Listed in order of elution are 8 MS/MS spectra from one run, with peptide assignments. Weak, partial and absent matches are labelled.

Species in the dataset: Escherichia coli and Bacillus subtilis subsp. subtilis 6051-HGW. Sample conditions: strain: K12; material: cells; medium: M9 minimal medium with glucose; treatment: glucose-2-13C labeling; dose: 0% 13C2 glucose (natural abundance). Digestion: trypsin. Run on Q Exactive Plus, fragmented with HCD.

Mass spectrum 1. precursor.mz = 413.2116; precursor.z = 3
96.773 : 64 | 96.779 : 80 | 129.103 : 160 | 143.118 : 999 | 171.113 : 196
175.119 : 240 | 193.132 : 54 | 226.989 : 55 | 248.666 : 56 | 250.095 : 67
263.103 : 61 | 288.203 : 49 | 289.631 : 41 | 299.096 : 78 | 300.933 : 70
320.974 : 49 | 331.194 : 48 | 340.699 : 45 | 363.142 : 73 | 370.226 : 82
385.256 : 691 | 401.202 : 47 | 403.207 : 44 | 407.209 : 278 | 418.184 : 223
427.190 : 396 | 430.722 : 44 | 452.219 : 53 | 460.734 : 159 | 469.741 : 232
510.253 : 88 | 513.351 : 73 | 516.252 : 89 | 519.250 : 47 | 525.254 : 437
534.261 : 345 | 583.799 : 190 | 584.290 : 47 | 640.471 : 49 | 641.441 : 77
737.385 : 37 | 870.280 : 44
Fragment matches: 175.119: y(1), 288.203: y(2), 385.256: y(3), 193.132: y(3)++, 513.351: y(4), 641.441: y(5), 469.741: y(8)++, 534.261: y(9)++, 583.799: y(10)++, 171.113: b(2), 363.142: b(7)++, 427.190: b(8)++, 248.666: y(4)-NH3++, 460.734: y(8)-H2O++, 525.254: y(9)-H2O++, 418.184: b(8)-H2O++, 143.118: a(2), 407.209: p-H2O+++
Candidates:
1. AVESGDKKPLR with a calcium ion in place of two protons (+37.947 Da) (unlocalised) (confidence 90%)

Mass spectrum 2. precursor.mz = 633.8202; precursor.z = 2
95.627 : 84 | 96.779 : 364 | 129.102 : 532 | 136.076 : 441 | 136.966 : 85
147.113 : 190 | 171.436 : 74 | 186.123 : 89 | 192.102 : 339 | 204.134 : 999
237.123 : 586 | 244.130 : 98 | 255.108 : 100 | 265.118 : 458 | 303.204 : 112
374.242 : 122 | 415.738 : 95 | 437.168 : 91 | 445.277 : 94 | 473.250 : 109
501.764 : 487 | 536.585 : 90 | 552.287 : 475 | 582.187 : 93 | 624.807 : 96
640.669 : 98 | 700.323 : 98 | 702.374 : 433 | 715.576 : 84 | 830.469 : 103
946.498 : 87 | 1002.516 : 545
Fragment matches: 147.113: y(1), 204.134: y(2), 303.204: y(3), 374.242: y(4), 445.277: y(5), 702.374: y(8), 830.469: y(9), 415.738: y(9)++, 473.250: y(10)++, 1002.516: y(11), 501.764: y(11)++, 552.287: y(12)++, 265.118: b(2), 437.168: b(4), 129.102: y(1)-H2O, 186.123: y(2)-H2O, 237.123: a(2), 624.807: p-H2O++, 244.130: int. N(deam)K, 136.076: immonium Y
Candidates:
1. YTGN(deam)KDAAAAVGK (confidence 98%)

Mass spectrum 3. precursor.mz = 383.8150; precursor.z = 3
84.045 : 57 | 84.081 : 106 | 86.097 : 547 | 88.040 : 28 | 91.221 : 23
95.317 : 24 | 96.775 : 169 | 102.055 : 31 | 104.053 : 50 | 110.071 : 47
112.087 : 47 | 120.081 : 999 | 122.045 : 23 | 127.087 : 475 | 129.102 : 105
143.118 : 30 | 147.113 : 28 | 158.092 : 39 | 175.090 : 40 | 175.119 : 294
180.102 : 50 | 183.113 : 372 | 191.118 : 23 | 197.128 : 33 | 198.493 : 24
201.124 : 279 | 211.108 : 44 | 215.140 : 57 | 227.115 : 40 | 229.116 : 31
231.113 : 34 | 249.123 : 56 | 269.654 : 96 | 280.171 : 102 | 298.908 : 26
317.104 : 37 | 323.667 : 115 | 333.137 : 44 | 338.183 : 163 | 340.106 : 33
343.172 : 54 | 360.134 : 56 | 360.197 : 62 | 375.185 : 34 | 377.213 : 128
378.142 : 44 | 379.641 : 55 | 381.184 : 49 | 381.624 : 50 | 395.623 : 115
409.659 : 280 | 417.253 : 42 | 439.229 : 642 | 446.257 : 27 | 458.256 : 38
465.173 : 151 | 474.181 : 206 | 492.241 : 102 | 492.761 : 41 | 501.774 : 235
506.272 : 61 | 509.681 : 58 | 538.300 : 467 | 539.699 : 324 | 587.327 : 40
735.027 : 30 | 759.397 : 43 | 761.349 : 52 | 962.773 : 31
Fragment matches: 175.119: y(1), 360.197: y(3), 409.659: y(7)++, 474.181: y(8)++, 539.699: y(9)++, 360.134: y(9)+++, 158.092: y(1)-NH3, 343.172: y(3)-NH3, 465.173: y(8)-H2O++, 175.090: a(2), 378.142: p-NH3+++, 84.045: immonium E-H2O, 102.055: immonium E, 104.053: immonium M, 112.087: immonium R-NH3
Candidates:
1. AMEYGAENAR + a calcium ion in place of two protons (+37.947 Da) (site open) (confidence 90%)

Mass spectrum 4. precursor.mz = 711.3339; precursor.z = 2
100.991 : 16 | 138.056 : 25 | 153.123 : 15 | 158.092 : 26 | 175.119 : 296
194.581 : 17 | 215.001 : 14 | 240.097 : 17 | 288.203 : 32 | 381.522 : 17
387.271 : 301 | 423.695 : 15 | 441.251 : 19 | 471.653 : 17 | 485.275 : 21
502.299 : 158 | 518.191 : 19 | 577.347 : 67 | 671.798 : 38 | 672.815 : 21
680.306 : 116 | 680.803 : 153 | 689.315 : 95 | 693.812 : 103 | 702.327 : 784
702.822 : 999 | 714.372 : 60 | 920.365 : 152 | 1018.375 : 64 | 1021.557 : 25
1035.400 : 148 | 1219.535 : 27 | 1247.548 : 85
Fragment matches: no assignments
Candidates: unknown

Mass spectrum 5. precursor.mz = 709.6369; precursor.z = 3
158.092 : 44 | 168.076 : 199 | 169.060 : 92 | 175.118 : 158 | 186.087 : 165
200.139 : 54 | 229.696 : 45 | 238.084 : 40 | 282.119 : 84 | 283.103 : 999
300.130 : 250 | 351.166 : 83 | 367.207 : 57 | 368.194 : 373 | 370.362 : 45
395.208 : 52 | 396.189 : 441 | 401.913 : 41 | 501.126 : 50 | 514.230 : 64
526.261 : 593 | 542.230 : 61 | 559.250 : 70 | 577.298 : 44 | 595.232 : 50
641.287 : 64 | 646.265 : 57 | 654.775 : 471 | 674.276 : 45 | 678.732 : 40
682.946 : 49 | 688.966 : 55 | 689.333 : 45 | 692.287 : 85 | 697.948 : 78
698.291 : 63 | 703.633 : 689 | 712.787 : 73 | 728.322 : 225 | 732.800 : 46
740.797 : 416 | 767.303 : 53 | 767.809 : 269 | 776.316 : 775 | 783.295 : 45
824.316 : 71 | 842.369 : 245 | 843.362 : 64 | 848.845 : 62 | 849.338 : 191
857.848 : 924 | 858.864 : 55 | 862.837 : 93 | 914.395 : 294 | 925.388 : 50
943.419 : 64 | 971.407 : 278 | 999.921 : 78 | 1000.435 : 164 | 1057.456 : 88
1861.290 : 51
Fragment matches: 175.118: y(1), 526.261: y(4), 641.287: y(5), 728.322: y(6), 842.369: y(7), 1057.456: y(9), 740.797: y(13)++, 776.316: y(14)++, 857.848: y(15)++, 914.395: y(16)++, 971.407: y(17)++, 999.921: y(18)++, 186.087: b(2), 300.130: b(3), 767.809: y(14)-NH3++, 848.845: y(15)-H2O++, 849.338: y(15)-NH3++, 168.076: b(2)-H2O, 169.060: b(2)-NH3, 282.119: b(3)-H2O, 283.103: b(3)-NH3, 396.189: b(4)-NH3, 559.250: b(5)-NH3, 824.316: b(8)-NH3, 158.092: a(2), 703.633: p-H2O+++
Candidates:
1. QGNLYAGDTQNTNSDSYTR and a sodium ion in place of a proton (+21.982 Da), position not fixed by the fragments (confidence 90%)

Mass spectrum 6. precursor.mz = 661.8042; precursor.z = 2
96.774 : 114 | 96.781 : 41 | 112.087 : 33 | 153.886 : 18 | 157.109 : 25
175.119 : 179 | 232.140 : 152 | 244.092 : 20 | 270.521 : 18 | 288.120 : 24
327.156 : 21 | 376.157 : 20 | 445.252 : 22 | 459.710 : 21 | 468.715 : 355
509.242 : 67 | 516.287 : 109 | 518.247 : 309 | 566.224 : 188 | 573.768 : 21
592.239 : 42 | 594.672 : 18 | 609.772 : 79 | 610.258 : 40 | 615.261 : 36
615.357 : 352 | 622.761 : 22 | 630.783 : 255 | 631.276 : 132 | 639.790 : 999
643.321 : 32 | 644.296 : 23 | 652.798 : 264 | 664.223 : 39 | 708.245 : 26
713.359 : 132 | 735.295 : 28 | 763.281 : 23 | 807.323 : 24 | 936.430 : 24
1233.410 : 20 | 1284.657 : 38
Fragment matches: 175.119: y(1), 445.252: y(4), 516.287: y(5), 615.357: y(6), 936.430: y(9), 468.715: y(9)++, 518.247: y(10)++, 288.120: b(3), 708.245: b(7), 807.323: b(8), 157.109: y(1)-H2O, 376.157: y(7)-NH3++, 459.710: y(9)-H2O++, 509.242: y(10)-H2O++, 573.768: y(11)-H2O++, 652.798: p-H2O++, 112.087: immonium R-NH3
Candidates:
1. TGEVPADVAAQAR with a calcium ion in place of two protons (+37.947 Da); the site is not settled (confidence 90%)

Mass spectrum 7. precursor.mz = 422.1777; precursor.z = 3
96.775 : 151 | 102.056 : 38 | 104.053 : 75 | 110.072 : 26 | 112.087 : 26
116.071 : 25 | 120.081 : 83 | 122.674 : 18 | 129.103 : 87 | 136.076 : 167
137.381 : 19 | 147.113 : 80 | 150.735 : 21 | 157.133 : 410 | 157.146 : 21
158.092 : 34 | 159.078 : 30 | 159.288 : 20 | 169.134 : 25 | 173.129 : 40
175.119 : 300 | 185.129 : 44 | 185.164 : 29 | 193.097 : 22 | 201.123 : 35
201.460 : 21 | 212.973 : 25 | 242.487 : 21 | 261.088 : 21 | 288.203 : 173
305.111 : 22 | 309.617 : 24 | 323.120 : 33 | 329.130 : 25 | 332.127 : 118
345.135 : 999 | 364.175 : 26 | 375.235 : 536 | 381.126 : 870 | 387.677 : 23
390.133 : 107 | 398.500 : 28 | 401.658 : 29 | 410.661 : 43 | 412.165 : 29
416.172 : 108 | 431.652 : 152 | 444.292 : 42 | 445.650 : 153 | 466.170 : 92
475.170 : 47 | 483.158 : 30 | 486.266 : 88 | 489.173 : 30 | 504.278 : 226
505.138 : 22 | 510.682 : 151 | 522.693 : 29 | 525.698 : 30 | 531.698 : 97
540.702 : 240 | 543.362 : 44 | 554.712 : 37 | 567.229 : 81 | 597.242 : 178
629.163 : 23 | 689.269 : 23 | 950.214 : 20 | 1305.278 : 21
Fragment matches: 175.119: y(1), 288.203: y(2), 375.235: y(3), 504.278: y(4), 329.130: y(5)++, 410.661: y(6)++, 540.702: y(8)++, 597.242: y(9)++, 398.500: y(9)+++, 185.129: b(2), 158.092: y(1)-NH3, 486.266: y(4)-H2O, 401.658: y(6)-H2O++, 531.698: y(8)-H2O++, 157.133: a(2), 416.172: p-H2O+++, 173.129: int. SL-CO, 201.123: int. SL, 261.088: int. ME, 102.056: immonium E, 104.053: immonium M, 112.087: immonium R-NH3, 136.076: immonium Y
Candidates:
1. ALMEYDESLR, carrying a calcium ion in place of two protons (+37.947 Da) at an undetermined site (confidence 90%)

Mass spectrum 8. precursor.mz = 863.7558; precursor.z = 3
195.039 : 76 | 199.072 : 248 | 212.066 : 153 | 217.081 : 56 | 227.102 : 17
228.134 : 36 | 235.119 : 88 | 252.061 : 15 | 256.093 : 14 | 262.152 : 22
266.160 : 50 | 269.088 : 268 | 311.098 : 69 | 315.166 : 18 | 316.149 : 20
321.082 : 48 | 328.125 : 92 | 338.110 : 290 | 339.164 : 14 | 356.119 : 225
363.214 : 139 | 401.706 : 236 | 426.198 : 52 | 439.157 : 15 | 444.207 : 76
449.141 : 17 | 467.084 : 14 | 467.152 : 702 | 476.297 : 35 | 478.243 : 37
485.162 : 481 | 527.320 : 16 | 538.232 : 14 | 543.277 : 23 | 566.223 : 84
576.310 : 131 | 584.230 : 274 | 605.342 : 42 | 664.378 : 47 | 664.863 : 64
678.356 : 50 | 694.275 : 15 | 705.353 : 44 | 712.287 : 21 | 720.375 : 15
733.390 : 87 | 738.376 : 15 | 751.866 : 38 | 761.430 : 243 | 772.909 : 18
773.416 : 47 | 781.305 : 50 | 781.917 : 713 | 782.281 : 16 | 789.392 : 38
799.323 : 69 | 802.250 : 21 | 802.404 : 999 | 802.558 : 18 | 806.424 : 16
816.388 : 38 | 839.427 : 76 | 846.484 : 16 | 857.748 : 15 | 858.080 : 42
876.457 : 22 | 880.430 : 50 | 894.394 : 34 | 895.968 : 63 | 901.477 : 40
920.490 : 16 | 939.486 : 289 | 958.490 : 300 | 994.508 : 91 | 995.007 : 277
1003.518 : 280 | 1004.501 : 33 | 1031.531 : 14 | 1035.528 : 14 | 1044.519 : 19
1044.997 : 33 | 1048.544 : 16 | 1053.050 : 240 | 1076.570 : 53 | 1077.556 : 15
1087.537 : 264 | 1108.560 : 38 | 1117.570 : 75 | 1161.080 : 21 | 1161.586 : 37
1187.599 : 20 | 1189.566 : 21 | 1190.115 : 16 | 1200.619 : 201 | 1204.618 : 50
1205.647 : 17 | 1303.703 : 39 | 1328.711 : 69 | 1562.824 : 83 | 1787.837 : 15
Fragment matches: 262.152: y(2), 576.310: y(5), 705.353: y(6), 802.404: y(7), 401.706: y(7)++, 901.477: y(8), 958.490: y(9), 1087.537: y(10), 1200.619: y(11), 1328.711: y(12), 664.863: y(12)++, 733.390: y(13)++, 1562.824: y(14), 781.917: y(14)++, 839.427: y(15)++, 895.968: y(16)++, 939.486: y(17)++, 1003.518: y(18)++, 1053.050: y(19)++, 1117.570: y(20)++, 1161.080: y(21)++, 212.066: b(2), 269.088: b(3), 356.119: b(4), 485.162: b(5), 584.230: b(6), 712.287: b(7), 799.323: b(8), 751.866: b(14)++, 816.388: b(15)++, 1787.837: b(17), 772.909: y(14)-H2O++, 994.508: y(18)-H2O++, 995.007: y(18)-NH3++, 1108.560: y(20)-H2O++, 195.039: b(2)-NH3, 252.061: b(3)-NH3, 338.110: b(4)-H2O, 467.152: b(5)-H2O, 566.223: b(6)-H2O, 694.275: b(7)-H2O, 781.305: b(8)-H2O, 894.394: b(9)-H2O, 328.125: a(4), 857.748: p-H2O+++, 858.080: p-NH3+++, 199.072: int. SE-H2O, 217.081: int. SE, 227.102: int. PE, 228.134: int. VQ, 235.119: int. PH, 266.160: int. HK, 315.166: int. VQS, 316.149: int. SEV, 363.214: int. PHK, 444.207: int. SEVQ, 476.297: int. PHKI, 478.243: int. DPHK, 605.342: int. PHKIE, 1161.586: y(21)++ iso1
Candidates:
1. N(-nh3)NGSEVQSLDPHKIEGVPESNISR (confidence 35%)
2. NN(-nh3)GSEVQSLDPHKIEGVPESNISR (confidence 35%)
The fragments leave the site open.